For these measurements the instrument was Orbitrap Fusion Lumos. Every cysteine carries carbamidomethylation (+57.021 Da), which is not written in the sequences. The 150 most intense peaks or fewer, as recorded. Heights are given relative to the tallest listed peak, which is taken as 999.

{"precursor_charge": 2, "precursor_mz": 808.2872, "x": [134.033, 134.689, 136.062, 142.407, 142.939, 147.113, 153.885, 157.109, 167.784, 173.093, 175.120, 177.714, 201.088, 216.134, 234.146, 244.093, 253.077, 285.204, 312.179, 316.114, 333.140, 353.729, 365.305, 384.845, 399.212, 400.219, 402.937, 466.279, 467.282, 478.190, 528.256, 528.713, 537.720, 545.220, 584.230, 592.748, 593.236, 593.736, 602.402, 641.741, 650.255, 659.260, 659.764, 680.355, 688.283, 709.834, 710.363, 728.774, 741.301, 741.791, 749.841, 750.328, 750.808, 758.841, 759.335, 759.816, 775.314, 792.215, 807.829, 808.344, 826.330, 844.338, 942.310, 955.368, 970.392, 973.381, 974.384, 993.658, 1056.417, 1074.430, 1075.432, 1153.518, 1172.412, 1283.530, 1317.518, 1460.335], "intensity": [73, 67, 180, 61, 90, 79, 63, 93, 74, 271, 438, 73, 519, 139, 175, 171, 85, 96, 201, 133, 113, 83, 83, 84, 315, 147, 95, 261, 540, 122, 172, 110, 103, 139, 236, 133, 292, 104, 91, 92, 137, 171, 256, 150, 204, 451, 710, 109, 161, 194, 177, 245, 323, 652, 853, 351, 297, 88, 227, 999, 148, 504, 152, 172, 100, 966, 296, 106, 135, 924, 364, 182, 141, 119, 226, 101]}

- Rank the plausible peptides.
  1. AEDQTES(+79.97)SCESHR	90%
2. AEDQTESS(+79.97)CESHR	5%
Localization is not certain.

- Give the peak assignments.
  973.381 [y8-H3PO4], 1074.430 [y9-H3PO4], 201.088 [b2], 844.338 [y7-H3PO4], 175.120 [y1], 1075.432 [y9-H3PO4 M+1], 399.212 [y3], 775.314 [y6], 974.384 [y8-H3PO4 M+1], 173.093 [a2], 659.764 [y11-H3PO4²⁺ M+1], 1317.518 [y11-H3PO4], 688.283 [y5], 312.179 [y2], 528.256 [y4], 659.260 [y11-H3PO4²⁺], 942.310 [y7], 400.219 [y3 M+1], 1172.412 [y9], 545.220 [b5], 316.114 [b3], 537.720 [y9-H3PO4²⁺], 157.109 [y1-H2O], 641.741 [y10-H2O²⁺]

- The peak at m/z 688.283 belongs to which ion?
  What appears at m/z 688.283 is y5, namely the last 5 residues (CESHR), charge 1+.

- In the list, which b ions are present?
  b2, b3 and b5.